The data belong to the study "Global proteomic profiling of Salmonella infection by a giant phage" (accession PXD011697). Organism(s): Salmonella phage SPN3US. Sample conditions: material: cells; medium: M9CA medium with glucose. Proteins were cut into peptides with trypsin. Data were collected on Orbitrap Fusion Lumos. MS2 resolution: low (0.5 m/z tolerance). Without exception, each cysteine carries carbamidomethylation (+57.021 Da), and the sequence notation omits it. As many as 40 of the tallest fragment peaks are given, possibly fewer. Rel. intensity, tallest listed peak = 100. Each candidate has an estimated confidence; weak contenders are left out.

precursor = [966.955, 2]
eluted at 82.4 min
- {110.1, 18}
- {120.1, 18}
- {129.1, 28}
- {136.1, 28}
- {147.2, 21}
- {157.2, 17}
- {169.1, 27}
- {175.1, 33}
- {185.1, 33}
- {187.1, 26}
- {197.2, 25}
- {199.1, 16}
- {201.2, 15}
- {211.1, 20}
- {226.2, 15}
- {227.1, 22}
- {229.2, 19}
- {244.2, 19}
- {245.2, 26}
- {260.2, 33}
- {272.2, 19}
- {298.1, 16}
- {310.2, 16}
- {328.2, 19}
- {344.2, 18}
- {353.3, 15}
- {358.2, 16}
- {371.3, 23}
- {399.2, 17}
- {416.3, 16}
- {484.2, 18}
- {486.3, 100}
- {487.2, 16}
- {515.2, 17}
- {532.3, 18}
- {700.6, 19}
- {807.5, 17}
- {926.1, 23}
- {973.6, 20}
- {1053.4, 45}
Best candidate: NGGDMGWLEESATVPELK
Certainty: 0.90
Formula: C83H129N21O30S; Theoretical neutral mass: 1931.8935 Da; Bonds covered: 7 of 17; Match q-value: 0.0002
What each peak is:
129.1 → y1-H2O
147.2 → y1
201.2 → a3
211.1 → b3-H2O
229.2 → b3
260.2 → y2
344.2 → b4
371.3 → y3-H2O
486.3 → y4
487.2 → y4 13C
515.2 → b6-NH3
532.3 → b6
973.6 → y9